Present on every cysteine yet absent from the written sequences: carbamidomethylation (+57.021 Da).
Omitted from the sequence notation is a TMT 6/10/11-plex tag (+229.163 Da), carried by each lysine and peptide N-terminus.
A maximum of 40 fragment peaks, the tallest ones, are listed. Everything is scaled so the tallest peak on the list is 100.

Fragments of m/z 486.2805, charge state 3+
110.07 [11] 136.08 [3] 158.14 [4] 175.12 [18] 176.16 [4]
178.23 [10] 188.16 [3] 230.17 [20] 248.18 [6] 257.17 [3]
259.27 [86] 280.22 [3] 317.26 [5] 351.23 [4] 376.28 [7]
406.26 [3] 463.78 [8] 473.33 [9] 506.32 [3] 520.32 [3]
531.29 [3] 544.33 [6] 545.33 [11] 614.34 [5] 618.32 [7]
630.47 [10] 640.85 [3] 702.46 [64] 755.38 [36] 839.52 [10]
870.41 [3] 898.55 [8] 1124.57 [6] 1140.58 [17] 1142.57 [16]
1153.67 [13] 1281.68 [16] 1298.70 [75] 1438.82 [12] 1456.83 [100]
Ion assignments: 110.07 (imm. H), 175.12 (y1+), 230.17 (whole tag), 463.78 (b4++), 520.32 (b5++), 531.29 (y4+), 618.32 (y5+), 702.46 (b2+), 755.38 (y6+), 839.52 (b3+), 870.41 (y7+), 1153.67 (b6+), 1456.83 (parent+)
Proposed sequence: KDHSLNER - 99%
Calculated mass: 1455.8200 Da
Share of listed intensity explained: 47%
Bonds covered: 7 of 7
Protein match: Ribonuclease Y (rny, O31774)
Order taken from the database: none

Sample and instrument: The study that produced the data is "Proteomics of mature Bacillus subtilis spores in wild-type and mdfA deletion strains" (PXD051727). The material is from Bacillus subtilis PY79. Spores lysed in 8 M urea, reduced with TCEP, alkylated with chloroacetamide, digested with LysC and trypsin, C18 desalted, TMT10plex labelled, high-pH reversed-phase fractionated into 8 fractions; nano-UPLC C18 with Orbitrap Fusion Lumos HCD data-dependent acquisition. Sample conditions: strain: PY79; material: mature spores; extract: high pH reversed-phase peptide fraction; fraction: 3. Protease for the digest: trypsin.